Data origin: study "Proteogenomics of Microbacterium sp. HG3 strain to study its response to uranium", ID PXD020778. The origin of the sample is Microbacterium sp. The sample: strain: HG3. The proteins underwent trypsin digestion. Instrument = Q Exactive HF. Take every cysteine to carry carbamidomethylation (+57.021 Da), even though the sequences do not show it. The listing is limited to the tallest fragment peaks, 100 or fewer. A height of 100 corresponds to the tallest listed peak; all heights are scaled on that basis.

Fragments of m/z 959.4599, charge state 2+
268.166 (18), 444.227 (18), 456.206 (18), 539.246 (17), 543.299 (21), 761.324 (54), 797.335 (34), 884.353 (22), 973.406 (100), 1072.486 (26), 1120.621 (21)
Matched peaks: 761.324 is y8; 973.406 is y10 +PD; 1072.486 is y11 +V; 444.227 is b4; 543.299 is b5 +V; 456.206 is internal-PASAE; 539.246 is internal-PDPASA
Possible peptides:
- LACVVTTTVPDPASAEESA, fairly high
PTMs: only the fixed ones
Formula: C80H132N20O32S
Error: +0.8 ppm
Intensity explained: 73%
Bonds covered: 5 of 18
Precursor neutral mass: 1916.905 Da
Stretches of unproven order: L1-V4, P10-D11, P12-A19